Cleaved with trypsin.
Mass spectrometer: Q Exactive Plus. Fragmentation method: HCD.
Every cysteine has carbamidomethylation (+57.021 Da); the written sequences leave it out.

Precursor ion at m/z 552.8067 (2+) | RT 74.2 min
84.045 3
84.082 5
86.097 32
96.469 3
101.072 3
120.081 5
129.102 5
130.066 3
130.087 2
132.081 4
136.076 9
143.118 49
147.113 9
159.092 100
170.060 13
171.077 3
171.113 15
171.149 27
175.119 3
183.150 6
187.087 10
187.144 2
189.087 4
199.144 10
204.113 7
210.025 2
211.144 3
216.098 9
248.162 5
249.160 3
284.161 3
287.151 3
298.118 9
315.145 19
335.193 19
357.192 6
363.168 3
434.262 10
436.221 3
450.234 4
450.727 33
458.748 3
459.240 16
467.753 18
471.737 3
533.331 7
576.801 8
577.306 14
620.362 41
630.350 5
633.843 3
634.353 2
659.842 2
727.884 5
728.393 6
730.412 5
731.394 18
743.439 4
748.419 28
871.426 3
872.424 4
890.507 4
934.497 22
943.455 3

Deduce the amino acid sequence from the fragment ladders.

Given a precursor m/z of 552.8067 and a charge of 2+, the neutral mass equals 1103.599 Da.

y series, C-terminal residue first, counted from water plus a proton (19.018):
y1 147.113: +128.095 = K
y2 248.162: +101.049 = T
y3 335.193: +87.031 = S
y4 434.262: +99.069 = V
y5 533.331: +99.069 = V
y6 620.362: +87.031 = S
y7 748.419: +128.057 = Q
y8 934.497: +186.078 = W
From the end of the y ladder to the whole peptide (MH+): 170.11 = a gap that fits A + V, or G + L/I (order open)

b series read N-terminus first; origin at a proton (1.007):
b2 171.113: +170.106 = a gap that fits A + V, or G + L/I (order open)
b3 357.192: +186.079 = W

Together the steps give (170.106 Da)WQSVVSTK, with each open stretch written as its mass.

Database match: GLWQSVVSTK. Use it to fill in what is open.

- GL: calculated 170.106, observed 170.106
Total: 1103.598 Da calculated, 1103.599 Da from the precursor.

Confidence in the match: 99%
Peak labels:
84.045  imm. Q-NH3
84.082  imm. K-NH3
86.097  imm. L/I
101.072  imm. Q
129.102  y1-H2O
130.087  y1-NH3
143.118  a2
147.113  y1
159.092  imm. W
171.077  int ST-H2O
171.113  b2
171.149  int VV-CO
189.087  int ST
199.144  int VV
216.098  int QS
248.162  y2
287.151  int WQ-CO
315.145  int WQ
335.193  y3
357.192  b3
434.262  y4
458.748  y8-H2O 2+
459.240  y8-NH3 2+
467.753  y8 2+
533.331  y5
620.362  y6
730.412  y7-H2O
731.394  y7-NH3
748.419  y7
934.497  y8